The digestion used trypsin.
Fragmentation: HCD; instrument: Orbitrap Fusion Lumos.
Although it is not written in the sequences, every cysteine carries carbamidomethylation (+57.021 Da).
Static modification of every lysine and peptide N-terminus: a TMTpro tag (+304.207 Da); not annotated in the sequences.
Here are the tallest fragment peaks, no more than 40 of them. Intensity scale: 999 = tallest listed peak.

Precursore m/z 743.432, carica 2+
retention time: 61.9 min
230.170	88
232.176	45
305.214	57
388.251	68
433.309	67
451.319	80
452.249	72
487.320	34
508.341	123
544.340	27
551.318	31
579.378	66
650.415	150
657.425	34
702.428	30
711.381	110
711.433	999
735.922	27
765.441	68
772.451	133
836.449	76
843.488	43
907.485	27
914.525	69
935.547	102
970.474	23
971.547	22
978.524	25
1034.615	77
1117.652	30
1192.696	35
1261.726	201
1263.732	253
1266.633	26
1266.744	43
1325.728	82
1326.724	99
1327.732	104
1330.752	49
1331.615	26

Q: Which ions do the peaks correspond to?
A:
451.319,y_1
508.341,y_2
579.378,y_3
650.415,y_4
765.441,y_5
935.547,y_7
1034.615,y_8
452.249,b_1
551.318,b_2
836.449,b_5
907.485,b_6
978.524,b_7
433.309,y_1-H2O
487.320,b_2-CH4SO
544.340,b_3-CH4SO
657.425,b_4-CH4SO
772.451,b_5-CH4SO
843.488,b_6-CH4SO
914.525,b_7-CH4SO
971.547,b_8-CH4SO
711.433,precursor-CH4SO++
305.214,whole tag

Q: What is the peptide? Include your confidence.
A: M(+15.99)VGLDAAGK, probability 99%

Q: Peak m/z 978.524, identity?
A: Ion: b_7. m/z: 978.524. Corresponds to the first 7 residues (MVGLDAA), charge 1+.

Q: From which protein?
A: ADP-ribosylation factor 1 (ARF1, P84077), residues 22 to 30 (not unique: other genes encoding it, 3).

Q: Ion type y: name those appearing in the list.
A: y1, y2, y3, y4, y5, y7 and y8.